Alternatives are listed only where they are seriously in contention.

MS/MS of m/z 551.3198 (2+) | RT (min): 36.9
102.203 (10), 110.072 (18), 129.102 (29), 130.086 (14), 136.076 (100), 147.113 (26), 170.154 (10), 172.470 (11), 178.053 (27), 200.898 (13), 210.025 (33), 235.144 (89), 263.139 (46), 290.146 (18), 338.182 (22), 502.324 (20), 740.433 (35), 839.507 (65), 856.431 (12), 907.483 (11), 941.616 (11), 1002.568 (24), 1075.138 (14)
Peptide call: VYVTHLLEK (99%)
Molecular formula: C52H84N12O14; Calculated monoisotopic mass: 1100.6230 Da; Error: +1.9 ppm; Intensity explained: 74%; Bonds covered: 5 of 8; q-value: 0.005; Neutral mass: 1100.625 Da; Stretches of unproven order: T4-H5, L6-E8
Annotation: [(147.113, "y1"), (502.324, "y4"), (740.433, "y6"), (839.507, "y7"), (1002.568, "y8"), (263.139, "b2"), (129.102, "y1-H2O"), (130.086, "y1-NH3"), (235.144, "a2"), (338.182, "int. VTH"), (110.072, "imm(H)"), (136.076, "imm(Y)")]

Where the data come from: The peptides come from proteins digested with trypsin. Instrument: Q Exactive; fragmentation: HCD.